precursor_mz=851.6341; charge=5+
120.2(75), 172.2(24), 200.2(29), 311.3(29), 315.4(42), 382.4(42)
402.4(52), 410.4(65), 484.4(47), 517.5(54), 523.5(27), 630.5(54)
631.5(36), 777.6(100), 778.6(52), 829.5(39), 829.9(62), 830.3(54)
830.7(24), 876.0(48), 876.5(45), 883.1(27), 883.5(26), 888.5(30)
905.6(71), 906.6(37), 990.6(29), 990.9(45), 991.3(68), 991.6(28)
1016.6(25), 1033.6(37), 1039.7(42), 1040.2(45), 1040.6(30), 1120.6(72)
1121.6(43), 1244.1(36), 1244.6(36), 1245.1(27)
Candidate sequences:
1. QAAGVISLPVGGNKDKENTGVLHAFPPC[+57.0215]EFSQQFLDSPAK (confidence 0.90)
Modifications: carbamidomethylation on C28; Monoisotopic mass: 4253.1215 Da; Precursor error: +3.0 ppm; Share of listed intensity explained: 49%; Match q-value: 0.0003; Protein: RNA-binding protein 15 (RBM15, Q96T37); Residues: 899-938; Neutral mass: 4253.134 Da
Marked peaks:
ion	m/z
y7	777.6
Imm-F	120.2
y10	1120.6
y8	905.6
b5-17	410.4
y6	630.5
y5	517.5
y4	402.4
y7 iso1	778.6
y10 iso1	1121.6
y3	315.4
y8 iso1	906.6
y9	1033.6
b2	200.2
b4-17	311.3
b6-17	523.5
a2	172.2

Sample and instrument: Species: Homo sapiens. The protease used was trypsin. Tandem mass spectra were obtained on Orbitrap Fusion Lumos by means of HCD fragmentation. MS2 resolution: low (0.5 m/z tolerance).